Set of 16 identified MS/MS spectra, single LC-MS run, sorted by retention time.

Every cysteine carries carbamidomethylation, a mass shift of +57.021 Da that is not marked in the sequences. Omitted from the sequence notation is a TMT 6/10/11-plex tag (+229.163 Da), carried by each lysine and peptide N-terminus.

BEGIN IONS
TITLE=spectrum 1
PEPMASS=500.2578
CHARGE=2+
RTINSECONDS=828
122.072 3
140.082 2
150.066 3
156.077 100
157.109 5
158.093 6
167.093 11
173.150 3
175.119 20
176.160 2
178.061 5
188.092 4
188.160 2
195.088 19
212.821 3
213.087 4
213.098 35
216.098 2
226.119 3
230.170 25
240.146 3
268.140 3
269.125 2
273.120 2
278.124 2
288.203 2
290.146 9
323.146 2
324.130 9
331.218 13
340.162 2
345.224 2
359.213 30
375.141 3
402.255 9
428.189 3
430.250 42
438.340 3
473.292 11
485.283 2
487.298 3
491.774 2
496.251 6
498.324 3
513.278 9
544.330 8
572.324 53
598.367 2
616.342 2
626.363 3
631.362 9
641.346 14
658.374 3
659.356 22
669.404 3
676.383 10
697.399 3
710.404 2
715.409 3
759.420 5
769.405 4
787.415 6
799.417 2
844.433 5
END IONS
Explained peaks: 156.077 y1 +H | 213.098 y2 +G | 428.189 y4 +SQ | 359.213 b1 +E | 430.250 b2 +A | 572.324 b4 +AA | 659.356 b5 +S | 787.415 b6 +Q | 844.433 b7 +G | 195.088 y2-H2O | 323.146 y3-H2O | 324.130 y3-NH3 | 641.346 b5-H2O | 769.405 b6-H2O | 331.218 a1 | 402.255 a2 | 473.292 a3 | 544.330 a4 | 631.362 a5 | 759.420 a6 | 216.098 int SQ | 273.120 int SQG | 230.170 cleaved tag
Proposed peptide: EAAASQGH
Chance of being right: 0.99
Formula: C38[13C]4H67N12[15N]O15
Calculated monoisotopic mass: 998.4984 Da
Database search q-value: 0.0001
Protein match: Methionine-R-sulfoxide reductase B1 (Msrb1, Q9JLC3)
Protein's organism: Mus musculus
Order not fixed by the main ion series: none

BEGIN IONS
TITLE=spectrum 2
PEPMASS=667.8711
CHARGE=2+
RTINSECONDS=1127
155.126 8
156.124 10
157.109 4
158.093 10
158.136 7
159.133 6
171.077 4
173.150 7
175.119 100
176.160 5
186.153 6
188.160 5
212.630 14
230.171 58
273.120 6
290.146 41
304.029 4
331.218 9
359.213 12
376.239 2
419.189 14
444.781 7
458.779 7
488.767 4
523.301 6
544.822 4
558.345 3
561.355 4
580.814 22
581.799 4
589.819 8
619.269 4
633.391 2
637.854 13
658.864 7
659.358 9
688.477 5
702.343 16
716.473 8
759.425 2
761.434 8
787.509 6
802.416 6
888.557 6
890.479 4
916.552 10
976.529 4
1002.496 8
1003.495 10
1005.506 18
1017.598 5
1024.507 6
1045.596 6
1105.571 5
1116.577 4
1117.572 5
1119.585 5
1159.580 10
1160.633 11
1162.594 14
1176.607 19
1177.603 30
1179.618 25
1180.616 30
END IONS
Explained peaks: 175.119 y1 +R | 290.146 y2 +D | 419.189 y3 +E | 619.269 y5 +AE | 976.529 y6 +K | 488.767 y6 2+ | 359.213 b1 +E | 716.473 b2 +K | 787.509 b3 +A | 916.552 b4 +E | 458.779 b4 2+ | 1045.596 b5 +E | 523.301 b5 2+ | 580.814 b6 2+ +D | 157.109 y1-H2O | 158.093 y1-NH3 | 273.120 y2-NH3 | 331.218 a1 | 688.477 a2 | 888.557 a4 | 1017.598 a5 | 658.864 precursor-H2O 2+ | 659.358 precursor-NH3 2+ | 558.345 int KAE | 230.171 cleaved tag
Proposed peptide: EKAEEDR
Chance of being right: 0.99
Formula: C50[13C]8H97N13[15N]2O20
Calculated monoisotopic mass: 1333.7243 Da
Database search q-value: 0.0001
Protein match: ATPase inhibitor, mitochondrial (Atp5if1, O35143)
Protein's organism: Mus musculus
Order not fixed by the main ion series: none

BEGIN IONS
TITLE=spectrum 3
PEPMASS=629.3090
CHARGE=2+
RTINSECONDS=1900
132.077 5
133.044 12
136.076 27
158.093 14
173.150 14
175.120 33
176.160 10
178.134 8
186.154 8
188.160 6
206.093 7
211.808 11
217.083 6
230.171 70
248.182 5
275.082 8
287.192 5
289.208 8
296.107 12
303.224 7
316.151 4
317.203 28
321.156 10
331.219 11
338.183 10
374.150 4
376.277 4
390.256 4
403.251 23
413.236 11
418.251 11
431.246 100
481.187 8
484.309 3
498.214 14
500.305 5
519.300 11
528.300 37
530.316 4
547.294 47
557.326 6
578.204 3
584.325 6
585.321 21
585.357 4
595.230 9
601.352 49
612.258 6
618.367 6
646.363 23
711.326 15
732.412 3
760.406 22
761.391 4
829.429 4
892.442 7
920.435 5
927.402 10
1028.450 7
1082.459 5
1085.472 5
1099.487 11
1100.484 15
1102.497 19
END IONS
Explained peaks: 175.120 y1 +R | 338.183 y2 +Y | 498.214 y3 +C | 612.258 y4 +N | 711.326 y5 +V | 927.402 y7 +SE | 331.219 b1 +T | 418.251 b2 +S | 547.294 b3 +E | 646.363 b4 +V | 760.406 b5 +N | 920.435 b6 +C | 158.093 y1-NH3 | 321.156 y2-NH3 | 481.187 y3-NH3 | 595.230 y4-NH3 | 303.224 a1 | 390.256 a2 | 519.300 a3 | 618.367 a4 | 732.412 a5 | 892.442 a6 | 316.151 int SEV | 374.150 int VNC | 133.044 imm(C(cam)) | 136.076 imm(Y) | 230.171 cleaved tag
Proposed peptide: TSEVNCYR
Chance of being right: 0.99
Formula: C49[13C]4H85N14[15N]O18S
Calculated monoisotopic mass: 1256.6022 Da
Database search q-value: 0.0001
Protein match: CCHC-type zinc finger nucleic acid binding protein (Cnbp, P53996)
Protein's organism: Mus musculus
Order not fixed by the main ion series: none

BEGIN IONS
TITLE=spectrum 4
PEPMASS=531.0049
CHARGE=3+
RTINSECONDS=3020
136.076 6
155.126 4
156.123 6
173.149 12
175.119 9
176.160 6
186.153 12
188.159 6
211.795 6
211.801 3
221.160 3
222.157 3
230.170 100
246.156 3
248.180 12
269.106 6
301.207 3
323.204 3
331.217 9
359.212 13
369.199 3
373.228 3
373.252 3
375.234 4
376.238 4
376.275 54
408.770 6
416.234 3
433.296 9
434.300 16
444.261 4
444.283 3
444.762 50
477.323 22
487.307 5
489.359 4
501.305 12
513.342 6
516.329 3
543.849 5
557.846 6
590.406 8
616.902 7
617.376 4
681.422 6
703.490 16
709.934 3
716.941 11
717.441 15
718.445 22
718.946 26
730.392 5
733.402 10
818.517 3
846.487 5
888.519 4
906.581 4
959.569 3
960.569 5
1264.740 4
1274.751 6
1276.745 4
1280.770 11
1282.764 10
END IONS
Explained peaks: 376.275 y1 +K | 477.323 y2 +T | 590.406 y3 +I | 703.490 y4 +L | 818.517 y5 +D | 616.902 y7 2+ +GK | 359.212 b1 +E | 416.234 b2 +G | 888.519 b4 +KD | 444.762 b4 2+ | 501.305 b5 2+ +L | 557.846 b6 2+ +I | 331.217 a1 | 230.170 cleaved tag
Proposed peptide: EGKDLITK
Chance of being right: 0.99
Formula: C63[13C]12H130N13[15N]3O20
Calculated monoisotopic mass: 1589.9961 Da
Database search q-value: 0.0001
Protein match: Carboxylesterase 3A (Ces3a, Q63880)
Protein's organism: Mus musculus
Order not fixed by the main ion series: none

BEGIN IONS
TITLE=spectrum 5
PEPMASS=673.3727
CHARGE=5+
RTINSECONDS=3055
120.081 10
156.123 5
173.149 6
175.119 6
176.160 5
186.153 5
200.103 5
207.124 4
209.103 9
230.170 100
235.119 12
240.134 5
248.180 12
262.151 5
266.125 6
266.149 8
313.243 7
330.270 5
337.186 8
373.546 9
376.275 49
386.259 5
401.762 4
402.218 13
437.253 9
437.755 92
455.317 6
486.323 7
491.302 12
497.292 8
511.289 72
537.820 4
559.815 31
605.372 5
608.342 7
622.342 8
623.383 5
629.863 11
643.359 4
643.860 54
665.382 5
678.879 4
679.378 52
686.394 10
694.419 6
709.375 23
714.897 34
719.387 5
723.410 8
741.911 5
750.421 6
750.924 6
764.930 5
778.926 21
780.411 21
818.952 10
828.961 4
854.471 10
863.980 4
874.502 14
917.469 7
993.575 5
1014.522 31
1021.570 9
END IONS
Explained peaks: 376.275 y1 +K | 491.302 y2 +D | 622.342 y3 +M | 709.375 y4 +S | 780.411 y5 +A | 917.469 y6 +H | 1014.522 y7 +P | 686.394 y8 2+ +K | 750.421 y9 2+ +Q | 818.952 y10 2+ +H | 854.471 y11 2+ +A | 402.218 b2 +GD | 874.502 b4 +KD | 437.755 b4 2+ | 1021.570 b5 +F | 511.289 b5 2+ | 559.815 b6 2+ +P | 608.342 b7 2+ +P | 643.860 b8 2+ +A | 679.378 b9 2+ +A | 714.897 b10 2+ +A | 778.926 b11 2+ +Q | 863.980 b13 2+ +VA | 741.911 y9-NH3 2+ | 993.575 a5 | 200.103 int AQ | 207.124 int PH-CO | 209.103 int AH | 235.119 int PH | 240.134 int PAA | 266.125 int HQ | 266.149 int PPA | 337.186 int PPAA | 455.317 int KP | 486.323 int QK | 623.383 int HQK | 694.419 int AHQK | 120.081 imm(F) | 230.170 cleaved tag | 750.924 y9 2+ 13C
Proposed peptide: GDKDFPPAAAQVAHQKPHASMDK
Chance of being right: 0.99
Formula: C138[13C]16H244N36[15N]4O41S
Calculated monoisotopic mass: 3361.8377 Da
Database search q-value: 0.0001
Protein match: Death-associated protein 1 (Dap, Q91XC8)
Protein's organism: Mus musculus
Order not fixed by the main ion series: G1-D2, K3-D4

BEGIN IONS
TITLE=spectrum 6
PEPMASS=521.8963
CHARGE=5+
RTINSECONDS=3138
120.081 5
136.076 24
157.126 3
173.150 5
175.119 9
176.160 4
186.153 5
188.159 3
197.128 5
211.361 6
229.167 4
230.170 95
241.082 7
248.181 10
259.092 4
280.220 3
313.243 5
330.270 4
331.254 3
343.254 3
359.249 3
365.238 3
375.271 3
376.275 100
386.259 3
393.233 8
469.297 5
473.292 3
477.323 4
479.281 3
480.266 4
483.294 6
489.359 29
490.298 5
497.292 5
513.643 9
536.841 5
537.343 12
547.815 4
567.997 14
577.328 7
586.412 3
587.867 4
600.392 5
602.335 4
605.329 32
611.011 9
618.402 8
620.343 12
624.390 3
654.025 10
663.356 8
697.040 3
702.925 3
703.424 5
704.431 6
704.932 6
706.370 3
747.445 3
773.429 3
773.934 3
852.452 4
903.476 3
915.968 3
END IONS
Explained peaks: 376.275 y1 +K | 489.359 y2 +I | 618.402 y3 +E | 747.445 y4 +E | 393.233 b1 +Y | 480.266 b2 +S | 483.294 b4 2+ +QK | 547.815 b5 2+ +E | 605.329 b6 2+ +D | 577.328 b8 3+ +KY | 620.343 b9 3+ +E | 663.356 b10 3+ +E | 706.370 b11 3+ +E | 359.249 y1-NH3 | 600.392 y3-H2O | 365.238 a1 | 241.082 int EE-H2O | 259.092 int EE | 473.292 int DK | 602.335 int KED | 136.076 imm(Y) | 230.170 cleaved tag
Proposed peptide: YSQKEDKYEEEIK
Chance of being right: 0.99
Formula: C106[13C]16H193N21[15N]4O36
Calculated monoisotopic mass: 2604.4458 Da
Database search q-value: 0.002
Order not fixed by the main ion series: Q3-K4, K7-Y8

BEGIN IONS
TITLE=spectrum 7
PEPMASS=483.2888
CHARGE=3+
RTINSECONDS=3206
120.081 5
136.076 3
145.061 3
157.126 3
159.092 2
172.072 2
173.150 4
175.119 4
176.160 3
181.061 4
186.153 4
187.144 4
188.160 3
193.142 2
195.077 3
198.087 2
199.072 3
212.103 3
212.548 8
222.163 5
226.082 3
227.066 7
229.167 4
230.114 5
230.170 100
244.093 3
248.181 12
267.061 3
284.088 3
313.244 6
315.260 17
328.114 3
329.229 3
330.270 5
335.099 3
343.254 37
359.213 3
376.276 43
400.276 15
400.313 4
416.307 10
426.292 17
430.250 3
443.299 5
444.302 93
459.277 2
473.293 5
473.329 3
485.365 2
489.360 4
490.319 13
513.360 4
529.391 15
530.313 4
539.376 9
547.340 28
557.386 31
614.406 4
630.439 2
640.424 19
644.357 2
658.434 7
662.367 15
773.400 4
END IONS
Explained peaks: 376.276 y1 +K | 490.319 y2 +N | 547.340 y3 +G | 662.367 y4 +D | 343.254 b1 +L | 444.302 b2 +T | 557.386 b3 +I | 658.434 b4 +T | 473.293 y2-NH3 | 530.313 y3-NH3 | 644.357 y4-H2O | 773.400 y5-NH3 | 426.292 b2-H2O | 539.376 b3-H2O | 640.424 b4-H2O | 315.260 a1 | 416.307 a2 | 529.391 a3 | 630.439 a4 | 172.072 int GN | 212.103 int TQ-H2O | 230.114 int TQ | 244.093 int QD | 230.170 cleaved tag
Proposed peptide: LTITQDGNK
Chance of being right: 0.99
Formula: C57[13C]8H112N14[15N]2O20
Calculated monoisotopic mass: 1446.8448 Da
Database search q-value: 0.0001
Protein match: Fatty acid-binding protein, intestinal (Fabp2, P55050)
Protein's organism: Mus musculus
Order not fixed by the main ion series: none

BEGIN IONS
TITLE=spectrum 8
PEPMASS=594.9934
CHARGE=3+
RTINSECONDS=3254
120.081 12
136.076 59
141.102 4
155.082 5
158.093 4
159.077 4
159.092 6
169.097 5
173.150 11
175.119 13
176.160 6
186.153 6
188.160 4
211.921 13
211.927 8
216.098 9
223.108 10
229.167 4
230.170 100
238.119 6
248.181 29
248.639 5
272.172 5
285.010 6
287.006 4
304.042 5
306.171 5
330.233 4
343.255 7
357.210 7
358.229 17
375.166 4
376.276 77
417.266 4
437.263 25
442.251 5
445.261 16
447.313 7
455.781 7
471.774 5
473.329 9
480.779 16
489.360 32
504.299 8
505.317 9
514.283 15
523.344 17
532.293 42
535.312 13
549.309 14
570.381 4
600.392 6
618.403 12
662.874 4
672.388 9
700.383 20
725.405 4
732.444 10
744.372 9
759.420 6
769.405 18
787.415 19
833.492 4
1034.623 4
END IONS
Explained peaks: 376.276 y1 +K | 489.360 y2 +L | 618.403 y3 +E | 732.444 y4 +N | 833.492 y5 +T | 358.229 b1 +Q | 445.261 b2 +S | 532.293 b3 +S | 700.383 b5 +PA | 787.415 b6 +S | 600.392 y3-H2O | 514.283 b3-H2O | 769.405 b6-H2O | 330.233 a1 | 417.266 a2 | 504.299 a3 | 672.388 a5 | 759.420 a6 | 141.102 int PA-CO | 159.077 int AS | 169.097 int PA | 216.098 int TN | 136.076 imm(Y) | 230.170 cleaved tag
Proposed peptide: QSSPASYTNELK
Chance of being right: 0.99
Formula: C72[13C]8H129N17[15N]2O26
Calculated monoisotopic mass: 1781.9565 Da
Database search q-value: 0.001
Protein match: LIM domain and actin-binding protein 1 (Lima1, Q9ERG0)
Protein's organism: Mus musculus
Order not fixed by the main ion series: P4-A5

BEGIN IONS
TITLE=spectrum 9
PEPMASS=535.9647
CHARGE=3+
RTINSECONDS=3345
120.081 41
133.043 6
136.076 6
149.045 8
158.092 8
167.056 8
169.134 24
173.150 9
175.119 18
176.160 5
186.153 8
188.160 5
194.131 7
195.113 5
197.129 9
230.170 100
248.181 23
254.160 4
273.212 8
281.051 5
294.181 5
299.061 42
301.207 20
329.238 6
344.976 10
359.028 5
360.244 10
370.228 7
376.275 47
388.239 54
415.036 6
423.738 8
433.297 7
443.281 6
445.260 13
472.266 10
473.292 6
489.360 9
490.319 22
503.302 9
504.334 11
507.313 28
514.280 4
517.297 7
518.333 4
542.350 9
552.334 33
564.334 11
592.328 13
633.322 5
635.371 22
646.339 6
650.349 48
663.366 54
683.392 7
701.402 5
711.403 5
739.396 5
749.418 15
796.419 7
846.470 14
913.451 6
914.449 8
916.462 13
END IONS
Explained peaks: 376.275 y1 +K | 490.319 y2 +N | 650.349 y3 +C | 749.418 y4 +V | 846.470 y5 +P | 423.738 y5 2+ | 472.266 y6 2+ +P | 301.207 b1 +A | 388.239 b2 +S | 663.366 b4 +FQ | 473.292 y2-NH3 | 633.322 y3-NH3 | 370.228 b2-H2O | 517.297 b3-H2O | 646.339 b4-NH3 | 273.212 a1 | 360.244 a2 | 507.313 a3 | 635.371 a4 | 169.134 int PV-CO | 195.113 int PP | 197.129 int PV | 294.181 int PPV | 120.081 imm(F) | 133.043 imm(C(cam)) | 230.170 cleaved tag
Proposed peptide: ASFQPPVCNK
Chance of being right: 0.99
Formula: C66[13C]8H118N16[15N]2O19S
Calculated monoisotopic mass: 1604.8750 Da
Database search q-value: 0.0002
Protein match: 3-hydroxyanthranilate 3,4-dioxygenase (Haao, Q78JT3)
Protein's organism: Mus musculus
Order not fixed by the main ion series: F3-Q4

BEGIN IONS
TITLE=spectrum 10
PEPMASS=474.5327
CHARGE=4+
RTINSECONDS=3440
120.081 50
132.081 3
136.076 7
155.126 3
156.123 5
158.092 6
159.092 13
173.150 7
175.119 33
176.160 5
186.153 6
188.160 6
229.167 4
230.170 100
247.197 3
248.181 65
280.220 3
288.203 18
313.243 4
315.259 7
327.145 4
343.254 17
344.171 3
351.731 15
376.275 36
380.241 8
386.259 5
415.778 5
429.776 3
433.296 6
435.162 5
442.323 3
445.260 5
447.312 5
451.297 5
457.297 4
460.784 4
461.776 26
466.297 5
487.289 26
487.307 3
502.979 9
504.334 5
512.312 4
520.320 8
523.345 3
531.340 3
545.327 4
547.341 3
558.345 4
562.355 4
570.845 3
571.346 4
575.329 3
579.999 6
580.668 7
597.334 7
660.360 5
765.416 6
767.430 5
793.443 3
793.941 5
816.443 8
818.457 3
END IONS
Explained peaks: 175.119 y1 +R | 461.776 y5 2+ | 597.334 y8 2+ +GVD | 351.731 b2 2+ +KD | 380.241 b3 2+ +G | 429.776 b4 2+ +V | 487.289 b5 2+ +D | 512.312 b8 3+ +FGK | 158.092 y1-NH3 | 344.171 y2-NH3 | 562.355 int FGK | 120.081 imm(F) | 159.092 imm(W) | 230.170 cleaved tag
Proposed peptide: KDGVDFGKWR
Chance of being right: 0.99
Formula: C79[13C]12H142N19[15N]3O21
Calculated monoisotopic mass: 1894.1034 Da
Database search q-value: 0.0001
Protein match: Fructose-bisphosphate aldolase B (Aldob, Q91Y97)
Protein's organism: Mus musculus
Order not fixed by the main ion series: K1-D2, F6-K8

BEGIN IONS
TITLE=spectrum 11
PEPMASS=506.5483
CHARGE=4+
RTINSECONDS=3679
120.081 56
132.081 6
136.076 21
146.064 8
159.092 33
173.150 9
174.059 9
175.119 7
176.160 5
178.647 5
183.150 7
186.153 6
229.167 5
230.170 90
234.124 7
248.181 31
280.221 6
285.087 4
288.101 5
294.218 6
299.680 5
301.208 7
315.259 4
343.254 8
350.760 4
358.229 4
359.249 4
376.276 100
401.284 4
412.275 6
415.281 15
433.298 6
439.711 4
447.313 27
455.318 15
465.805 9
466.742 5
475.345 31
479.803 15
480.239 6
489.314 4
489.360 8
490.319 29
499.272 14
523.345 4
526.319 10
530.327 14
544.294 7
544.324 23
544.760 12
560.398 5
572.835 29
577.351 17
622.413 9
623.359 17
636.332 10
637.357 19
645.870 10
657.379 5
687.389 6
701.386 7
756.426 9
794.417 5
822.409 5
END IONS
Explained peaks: 376.276 y1 +K | 475.345 y2 +V | 622.413 y3 +F | 294.218 b1 2+ +K | 350.760 b2 2+ +L | 415.281 b3 2+ +E | 479.803 b4 2+ +E | 544.324 b5 2+ +E | 572.835 b6 2+ +G | 637.357 b7 2+ +E | 701.386 b8 2+ +Q | 359.249 y1-NH3 | 120.081 imm(F) | 230.170 cleaved tag
Proposed peptide: KLEEEGEQFVK
Chance of being right: 0.99
Formula: C83[13C]12H154N17[15N]3O27
Calculated monoisotopic mass: 2022.1606 Da
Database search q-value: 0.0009
Protein match: Sterol carrier protein 2 (Scp2, P32020)
Protein's organism: Mus musculus
Order not fixed by the main ion series: none

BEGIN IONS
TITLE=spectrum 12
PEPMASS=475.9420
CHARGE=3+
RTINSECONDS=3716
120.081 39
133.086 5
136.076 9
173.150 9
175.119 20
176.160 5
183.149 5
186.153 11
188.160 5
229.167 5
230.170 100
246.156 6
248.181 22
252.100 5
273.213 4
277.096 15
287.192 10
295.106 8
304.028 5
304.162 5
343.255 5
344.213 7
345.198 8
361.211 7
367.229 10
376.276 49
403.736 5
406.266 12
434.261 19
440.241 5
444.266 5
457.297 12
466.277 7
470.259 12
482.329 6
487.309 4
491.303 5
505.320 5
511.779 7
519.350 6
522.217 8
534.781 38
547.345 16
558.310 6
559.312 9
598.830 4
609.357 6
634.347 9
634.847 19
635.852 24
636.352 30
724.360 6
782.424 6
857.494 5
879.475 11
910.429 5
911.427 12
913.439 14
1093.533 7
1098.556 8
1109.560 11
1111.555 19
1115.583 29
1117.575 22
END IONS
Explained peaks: 376.276 y1 +K | 491.303 y2 +D | 246.156 y2 2+ | 879.475 y5 +M[+15.9949]QL | 440.241 y5 2+ | 434.261 b2 +FG | 547.345 b3 +L | 406.266 a2 | 519.350 a3 | 120.081 imm(F) | 230.170 cleaved tag
Proposed peptide: FGLM[+15.9949]QLDK
Chance of being right: 0.85
Competing matches: none of these (confidence 0.15)
Formula: C59[13C]8H110N12[15N]2O17S
Calculated monoisotopic mass: 1424.8103 Da
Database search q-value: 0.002
Protein match: Lysozyme g-like protein 2 (Lyg2, Q3V1I0)
Protein's organism: Mus musculus
Order not fixed by the main ion series: F1-G2, M4-L6

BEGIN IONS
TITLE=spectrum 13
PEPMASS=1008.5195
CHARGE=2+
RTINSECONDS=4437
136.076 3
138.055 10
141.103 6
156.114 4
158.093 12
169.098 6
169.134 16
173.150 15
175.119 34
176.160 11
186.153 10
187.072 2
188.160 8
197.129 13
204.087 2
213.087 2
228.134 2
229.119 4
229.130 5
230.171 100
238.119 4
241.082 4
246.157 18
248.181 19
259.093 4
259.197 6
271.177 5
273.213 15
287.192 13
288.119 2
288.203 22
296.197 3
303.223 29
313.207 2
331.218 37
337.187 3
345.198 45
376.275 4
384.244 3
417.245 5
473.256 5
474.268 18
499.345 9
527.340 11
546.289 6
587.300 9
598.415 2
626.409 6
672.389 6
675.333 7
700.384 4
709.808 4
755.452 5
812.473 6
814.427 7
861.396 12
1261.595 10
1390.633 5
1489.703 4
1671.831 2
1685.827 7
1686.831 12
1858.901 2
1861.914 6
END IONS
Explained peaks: 175.119 y1 +R | 288.203 y2 +L | 417.245 y3 +E | 546.289 y4 +E | 675.333 y5 +E | 861.396 y7 +GE | 1261.595 y11 | 1390.633 y12 +E | 1489.703 y13 +V | 1685.827 y15 +PV | 331.218 b1 +T | 527.340 b3 +PV | 626.409 b4 +V | 755.452 b5 +E | 812.473 b6 +G | 158.093 y1-NH3 | 271.177 y2-NH3 | 303.223 a1 | 499.345 a3 | 598.415 a4 | 288.119 int TEG | 296.197 int PVV | 230.171 cleaved tag | 1686.831 y15 13C
Proposed peptide: TPVVEGLTEGEEEELR
Chance of being right: 0.99
Formula: C83[13C]4H143N20[15N]O33
Calculated monoisotopic mass: 2015.0262 Da
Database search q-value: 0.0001
Protein match: Tumor protein D54 (Tpd52l2, Q9CYZ2)
Protein's organism: Mus musculus
Order not fixed by the main ion series: P2-V3, L7-E9, G10-E11

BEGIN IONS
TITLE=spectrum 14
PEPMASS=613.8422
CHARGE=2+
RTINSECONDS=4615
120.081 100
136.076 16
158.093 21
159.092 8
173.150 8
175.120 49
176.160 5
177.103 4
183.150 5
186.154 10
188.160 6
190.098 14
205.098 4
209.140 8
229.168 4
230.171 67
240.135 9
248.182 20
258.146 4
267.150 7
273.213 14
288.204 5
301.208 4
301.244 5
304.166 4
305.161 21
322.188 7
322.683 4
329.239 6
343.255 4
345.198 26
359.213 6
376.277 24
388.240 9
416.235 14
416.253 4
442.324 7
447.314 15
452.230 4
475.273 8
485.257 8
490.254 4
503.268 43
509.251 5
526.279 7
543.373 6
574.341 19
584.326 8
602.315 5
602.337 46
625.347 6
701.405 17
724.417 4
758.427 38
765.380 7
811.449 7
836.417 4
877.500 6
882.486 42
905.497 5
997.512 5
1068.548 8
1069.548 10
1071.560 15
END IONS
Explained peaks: 175.120 y1 +R | 322.188 y2 +F | 526.279 y4 +GF | 625.347 y5 +V | 724.417 y6 +V | 811.449 y7 +S | 882.486 y8 +A | 345.198 b1 +D | 416.235 b2 +A | 503.268 b3 +S | 602.337 b4 +V | 701.405 b5 +V | 758.427 b6 +G | 905.497 b7 +F | 158.093 y1-NH3 | 305.161 y2-NH3 | 452.230 y3-NH3 | 509.251 y4-NH3 | 485.257 b3-H2O | 584.326 b4-H2O | 388.240 a2 | 475.273 a3 | 574.341 a4 | 877.500 a7 | 177.103 int GF-CO | 205.098 int GF | 240.135 int ASV-H2O | 258.146 int ASV | 304.166 int VGF | 120.081 imm(F) | 230.171 cleaved tag
Proposed peptide: DASVVGFFR
Chance of being right: 0.99
Formula: C54[13C]4H88N13[15N]O15
Calculated monoisotopic mass: 1225.6658 Da
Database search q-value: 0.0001
Protein match: Protein disulfide-isomerase A3 (Pdia3, P27773)
Protein's organism: Mus musculus
Order not fixed by the main ion series: none

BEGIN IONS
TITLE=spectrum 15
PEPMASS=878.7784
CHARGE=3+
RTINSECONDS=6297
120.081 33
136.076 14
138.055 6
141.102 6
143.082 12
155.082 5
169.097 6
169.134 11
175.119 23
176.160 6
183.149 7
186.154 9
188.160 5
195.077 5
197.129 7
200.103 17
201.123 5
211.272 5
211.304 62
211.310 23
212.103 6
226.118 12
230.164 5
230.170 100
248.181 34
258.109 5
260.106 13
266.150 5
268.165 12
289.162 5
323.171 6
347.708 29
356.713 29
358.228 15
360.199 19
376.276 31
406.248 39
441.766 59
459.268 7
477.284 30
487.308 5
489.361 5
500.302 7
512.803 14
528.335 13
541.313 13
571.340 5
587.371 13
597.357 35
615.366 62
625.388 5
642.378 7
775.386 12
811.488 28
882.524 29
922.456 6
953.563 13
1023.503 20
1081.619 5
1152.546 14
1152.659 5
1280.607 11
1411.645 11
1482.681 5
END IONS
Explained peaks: 175.119 y1 +R | 289.162 y2 +N | 360.199 y3 +A | 459.268 y4 +V | 775.386 y7 +GCV | 922.456 y8 +F | 1023.503 y9 +T | 1152.546 y10 +E | 1280.607 y11 +Q | 1411.645 y12 +M | 1482.681 y13 +A | 358.228 b2 +GA | 528.335 b4 +LG | 615.366 b5 +S | 811.488 b7 +PV | 882.524 b8 +A | 953.563 b9 +A | 1081.619 b11 +AG | 1152.659 b12 +A | 541.313 y5-NH3 | 597.357 b5-H2O | 587.371 a5 | 200.103 int AAG | 268.165 int PVA | 120.081 imm(F) | 230.170 cleaved tag
Proposed peptide: GALGSPVAAAGAAMQETFGCVVANR
Chance of being right: 0.99
Formula: C109[13C]4H185N32[15N]O35S2
Calculated monoisotopic mass: 2633.3257 Da
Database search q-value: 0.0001
Protein match: Intracellular hyaluronan-binding protein 4 (Habp4, Q9JKS5)
Protein's organism: Mus musculus
Order not fixed by the main ion series: G1-A2, L3-G4, P6-V7, A10-G11, G19-V21

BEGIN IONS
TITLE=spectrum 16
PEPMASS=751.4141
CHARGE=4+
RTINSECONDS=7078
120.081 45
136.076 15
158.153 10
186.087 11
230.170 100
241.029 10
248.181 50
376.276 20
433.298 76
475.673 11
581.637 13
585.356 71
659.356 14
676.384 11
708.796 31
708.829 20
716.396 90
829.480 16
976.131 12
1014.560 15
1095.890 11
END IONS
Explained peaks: 376.276 y1 +K | 433.298 y2 +G | 676.384 y4 +QD | 585.356 b3 +VQQ | 716.396 b4 +M | 829.480 b5 +I | 1014.560 b7 +GQ | 659.356 y4-NH3 | 186.087 int GQ | 230.170 cleaved tag
Proposed peptide: VQQMIGQIDGLITQLETTQQDGK
Chance of being right: 0.90
Formula: C123[13C]8H222N32[15N]2O43S
Calculated monoisotopic mass: 3001.6160 Da
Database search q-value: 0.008
Protein match: Mitochondrial proton/calcium exchanger protein (Letm1, Q9Z2I0)
Protein's organism: Mus musculus
Order not fixed by the main ion series: V1-Q3, G6-Q7, I8-Q19, Q20-D21

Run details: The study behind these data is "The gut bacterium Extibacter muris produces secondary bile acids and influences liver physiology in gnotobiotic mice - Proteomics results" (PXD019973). The sample derives from Mus musculus. Recorded for this sample: material: liver. The digest was prepared with trypsin. Tandem mass spectra were obtained on Q Exactive HF.